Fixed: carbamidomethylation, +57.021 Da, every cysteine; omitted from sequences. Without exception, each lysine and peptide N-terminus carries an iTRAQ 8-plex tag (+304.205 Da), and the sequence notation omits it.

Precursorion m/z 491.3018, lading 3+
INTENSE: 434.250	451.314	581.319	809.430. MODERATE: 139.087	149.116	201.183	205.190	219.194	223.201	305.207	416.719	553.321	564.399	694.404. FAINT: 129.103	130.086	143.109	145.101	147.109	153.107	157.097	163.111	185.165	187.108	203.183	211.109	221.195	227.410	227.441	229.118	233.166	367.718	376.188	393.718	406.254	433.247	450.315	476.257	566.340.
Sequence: EFLDVIK [firm]
Precursor error: -4.9 ppm
Matched intensity: 54%
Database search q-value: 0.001
Neutral mass: 1470.884 Da
Stretches of unproven order: none
Fragment assignments: internal LD (229.118) | a1+ (406.254) | b1+ (434.250) | y1+ (451.314) | a2+ (553.321) | y2+ (564.399) | b2+ (581.319) | b3+ (694.404) | b4+ (809.430)

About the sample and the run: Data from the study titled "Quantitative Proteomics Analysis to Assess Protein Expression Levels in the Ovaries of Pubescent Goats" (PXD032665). Biological source: Capra hircus. The proteins had been digested by trypsin. The experiment used Q Exactive HF as its mass spectrometer.